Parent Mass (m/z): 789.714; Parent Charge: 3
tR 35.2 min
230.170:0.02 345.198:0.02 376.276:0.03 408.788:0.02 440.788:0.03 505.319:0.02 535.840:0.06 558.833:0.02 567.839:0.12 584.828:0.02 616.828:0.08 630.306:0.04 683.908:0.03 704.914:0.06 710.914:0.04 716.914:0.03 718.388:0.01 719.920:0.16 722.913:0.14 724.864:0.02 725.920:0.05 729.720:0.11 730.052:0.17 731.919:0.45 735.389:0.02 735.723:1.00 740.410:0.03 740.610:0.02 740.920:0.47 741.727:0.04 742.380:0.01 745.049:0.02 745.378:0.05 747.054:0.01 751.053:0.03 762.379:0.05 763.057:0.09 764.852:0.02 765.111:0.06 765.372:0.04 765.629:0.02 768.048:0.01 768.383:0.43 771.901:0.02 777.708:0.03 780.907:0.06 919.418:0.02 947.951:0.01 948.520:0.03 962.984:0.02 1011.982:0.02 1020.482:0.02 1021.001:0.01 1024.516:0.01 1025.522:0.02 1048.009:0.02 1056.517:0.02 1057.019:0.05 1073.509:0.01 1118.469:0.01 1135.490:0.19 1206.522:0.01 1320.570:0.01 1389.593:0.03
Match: [TMT6plex]-DSC[Carbamidomethyl]NNVTDANS[Phospho]M[Oxidation]K[TMT6plex]K[TMT6plex] (prob. 90%)
Calculated monoisotopic mass: 2366.1216 Da; Explained intensity: 23%; Protein match: Plasmodium RESA N-terminal domain-containing protein (PF3D7_1253100, Q8I4Q5); Protein positions: 121-134; Protein's organism: Plasmodium falciparum; Observed mass: 2366.120 Da
Peak assignments: 768.383 [precursor-CH4SO+++], 1135.490 [b8], 567.839 [y6-H3PO4++], 616.828 [y6++], 376.276 [y1], 440.788 [y3++], 1389.593 [b11-H3PO4], 919.418 [b6], 962.984 [y13-H3PO4++], 345.198 [b1], 584.828 [y6-CH4SO++], 724.864 [y8++], 408.788 [y3-CH4SO++], 1011.982 [y13++], 230.170 [tag ion], 1118.469 [b8-NH3], 1206.522 [b9], 1320.570 [b10]

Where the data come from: Taxon: Plasmodium falciparum 3D7. Sample details: strain: 3D7 DiCre PP7-HA:loxP; material: schizonts (saponin-lysed parasite pellet); medium: RPMI 1640 with Albumax II in human erythrocytes; extract: SMOAC phosphopeptide enrichment, basic reversed-phase fractionation; tmt channels: vehicle (DMSO) vs rapamycin-induced PP7 disruption, 5 each; fraction: fraction 4. The digesting enzyme was trypsin. Peptides were fragmented with CID and the spectra were recorded on Orbitrap Eclipse.